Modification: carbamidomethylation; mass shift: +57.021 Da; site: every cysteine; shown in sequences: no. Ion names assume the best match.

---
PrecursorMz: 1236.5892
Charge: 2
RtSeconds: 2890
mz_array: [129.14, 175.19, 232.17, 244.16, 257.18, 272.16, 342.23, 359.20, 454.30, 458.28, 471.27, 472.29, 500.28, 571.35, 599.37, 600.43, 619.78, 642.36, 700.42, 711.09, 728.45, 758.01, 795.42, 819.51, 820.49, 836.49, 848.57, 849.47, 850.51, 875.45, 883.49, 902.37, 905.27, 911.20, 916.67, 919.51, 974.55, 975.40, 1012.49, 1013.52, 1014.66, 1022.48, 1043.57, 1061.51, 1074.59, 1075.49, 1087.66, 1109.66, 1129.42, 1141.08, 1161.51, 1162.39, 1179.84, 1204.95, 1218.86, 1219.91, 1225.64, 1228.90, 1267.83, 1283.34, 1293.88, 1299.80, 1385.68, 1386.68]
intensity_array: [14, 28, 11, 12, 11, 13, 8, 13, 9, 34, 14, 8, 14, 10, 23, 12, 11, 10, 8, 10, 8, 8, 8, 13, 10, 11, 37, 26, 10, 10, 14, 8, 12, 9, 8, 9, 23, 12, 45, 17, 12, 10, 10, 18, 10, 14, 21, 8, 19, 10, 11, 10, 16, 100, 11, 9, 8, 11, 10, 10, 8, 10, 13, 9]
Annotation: y1 = 175.19; y2 = 272.16; y3 = 359.20; y4 = 458.28; y7 = 883.49; y10 = 1225.64; b2 = 257.18; b5 = 500.28; b6 = 599.37; b7 = 728.45; b8 = 875.45; b9 = 974.55; b10 = 1061.51; b15^2+ = 795.42; y3-NH3 = 342.23; b10-H2O = 1043.57; a6 = 571.35; a7 = 700.42; b9 isotope = 975.40
Putative peptide: KKGGEVEFVSADQVDYM(ox)DVSPR [confident, 99%]
Modifications: oxidation on M17; Bond coverage: 13 of 21; Source protein: DNA-directed RNA polymerase subunit beta (rpoB, P60281); Precursor neutral mass: 2471.164 Da; Order not shown by the fragments: G3-E5, A11-D12, Q13-D15, Y16-D18

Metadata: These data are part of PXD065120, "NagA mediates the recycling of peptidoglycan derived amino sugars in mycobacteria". Material from Mycolicibacterium smegmatis was analysed. Peptides were produced with trypsin as the protease. Tandem mass spectra were obtained on Orbitrap Fusion. MS2 resolution: low (0.5 m/z tolerance).